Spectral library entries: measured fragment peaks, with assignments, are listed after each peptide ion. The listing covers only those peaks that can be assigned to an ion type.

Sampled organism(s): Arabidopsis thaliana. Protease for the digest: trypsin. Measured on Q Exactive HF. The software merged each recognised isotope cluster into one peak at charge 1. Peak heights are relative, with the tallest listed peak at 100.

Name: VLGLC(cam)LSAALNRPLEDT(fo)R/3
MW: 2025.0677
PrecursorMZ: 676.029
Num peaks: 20
143.118 3 internal LG-28
171.113 1 internal LG
175.119 2 y1
185.165 20 a2
213.160 9 b2
270.181 13 b3
274.122 1 internal LC(cam)
304.161 16 y2
331.142 3 internal GLC(cam)
606.820 2 y10(2+)
642.339 5 y11(2+)
758.366 2 y6
813.896 1 y14-17(2+)
898.949 2 y16-17(2+)
964.015 4 y17(2+)
1370.703 24 y12
1483.790 24 y13
1643.816 51 y14
1756.904 9 y15
1813.922 100 y16
Confidence in the match: 90%